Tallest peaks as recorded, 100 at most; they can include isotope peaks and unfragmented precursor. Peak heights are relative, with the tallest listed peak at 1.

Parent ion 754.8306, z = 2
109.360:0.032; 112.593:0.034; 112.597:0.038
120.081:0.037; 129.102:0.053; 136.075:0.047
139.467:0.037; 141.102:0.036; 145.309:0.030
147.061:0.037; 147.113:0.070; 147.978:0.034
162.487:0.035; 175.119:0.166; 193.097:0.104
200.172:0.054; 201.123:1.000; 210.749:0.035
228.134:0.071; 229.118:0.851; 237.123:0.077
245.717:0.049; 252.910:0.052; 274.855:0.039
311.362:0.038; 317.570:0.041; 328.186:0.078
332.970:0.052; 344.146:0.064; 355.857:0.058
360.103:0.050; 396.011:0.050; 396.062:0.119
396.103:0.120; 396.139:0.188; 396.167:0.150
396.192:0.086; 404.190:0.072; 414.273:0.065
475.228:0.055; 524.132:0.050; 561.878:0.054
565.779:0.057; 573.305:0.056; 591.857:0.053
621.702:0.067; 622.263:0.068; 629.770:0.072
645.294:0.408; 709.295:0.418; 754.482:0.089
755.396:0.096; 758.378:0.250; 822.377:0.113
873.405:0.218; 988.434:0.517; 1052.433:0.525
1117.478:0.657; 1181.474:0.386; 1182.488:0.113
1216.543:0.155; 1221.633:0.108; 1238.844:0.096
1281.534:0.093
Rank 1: DIVEDDISM(+15.99)AGGDR (0.99)
Mods: oxidation on M9
Molecular formula: C59H97N17O27S
Calculated mass: 1507.6461 Da
Explained intensity: 68%
Backbone bonds with an ion: 9 of 13
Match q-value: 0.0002
Precursor neutral mass: 1507.647 Da
Ions assigned:
ion	m/z
y1	175.12
a2	201.12
b2	229.12
b3	328.19
internal VED	344.15
internal EDD	360.10
y4	404.19
y5	475.23
y6	622.26
y7-64	645.29
y7	709.30
y8-64	758.38
y8	822.38
y9-64	873.41
y10-64	988.43
y10	1052.43
y11-64	1117.48
y11	1181.47
y11 13C	1182.49
y12-64	1216.54

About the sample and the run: The biological source of the sample is Schistosoma mansoni. Conditions of this sample: material: esophageal fragment of adult worm; time: adult, 45 days after mouse infection. Enzymatic digestion was performed using trypsin. Data were collected on Q Exactive HF.